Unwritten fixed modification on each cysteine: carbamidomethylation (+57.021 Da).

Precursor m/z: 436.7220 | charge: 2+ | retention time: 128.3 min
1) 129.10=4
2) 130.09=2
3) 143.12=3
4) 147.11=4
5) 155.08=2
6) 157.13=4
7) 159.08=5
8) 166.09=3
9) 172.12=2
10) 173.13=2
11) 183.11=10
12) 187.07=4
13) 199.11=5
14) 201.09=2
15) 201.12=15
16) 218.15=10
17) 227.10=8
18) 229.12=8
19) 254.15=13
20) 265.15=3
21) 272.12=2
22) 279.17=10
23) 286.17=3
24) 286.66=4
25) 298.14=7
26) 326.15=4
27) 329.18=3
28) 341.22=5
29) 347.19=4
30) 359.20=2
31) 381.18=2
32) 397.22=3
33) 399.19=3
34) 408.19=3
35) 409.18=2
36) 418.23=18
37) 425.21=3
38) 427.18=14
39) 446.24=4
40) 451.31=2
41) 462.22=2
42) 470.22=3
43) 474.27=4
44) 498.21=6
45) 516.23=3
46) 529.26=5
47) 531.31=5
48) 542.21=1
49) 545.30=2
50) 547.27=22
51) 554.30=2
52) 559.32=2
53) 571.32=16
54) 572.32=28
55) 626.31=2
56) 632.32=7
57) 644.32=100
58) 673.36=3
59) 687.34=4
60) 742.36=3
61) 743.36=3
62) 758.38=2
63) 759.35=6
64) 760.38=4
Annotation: 129.10 is y_1-H2O, 130.09 is y_1-NH3, 147.11 is y_1, 199.11 is internal PE-CO, 201.12 is a_2, 218.15 is y_2, 227.10 is internal PE, 229.12 is b_2, 272.12 is internal AEA, 298.14 is internal PEA, 329.18 is y_3-H2O, 347.19 is y_3, 418.23 is y_4, 427.18 is internal PEAE, 529.26 is y_5-H2O, 547.27 is y_5, 626.31 is y_6-H2O, 644.32 is y_6, 759.35 is y_7
Proposed peptide: LDPEAEAK (99%)
Modifications: none | Theoretical neutral mass: 871.4287 Da | Precursor error: +0.8 ppm | Matched intensity: 55% | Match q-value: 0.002 | Taxon: Schaalia odontolytica | Observed mass: 871.429 Da | Peptide ends: one end was not made by the enzyme | Stretches of unproven order: none

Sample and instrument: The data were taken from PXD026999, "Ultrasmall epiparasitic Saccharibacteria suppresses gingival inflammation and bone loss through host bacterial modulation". Sample source (organism): Schaalia odontolytica. The study asks how association with the ultrasmall epibiont Saccharibacteria (TM7) changes its host bacterium Schaalia odontolytica XH001 and its ability to induce periodontal inflammation. Cell wall proteomes of XH001 cultures with and without the TM7 epibiont (5 biological replicates each) were compared by nanoLC-MS/MS. Peptides were produced with trypsin as the protease. The mass spectrometer was Orbitrap Fusion.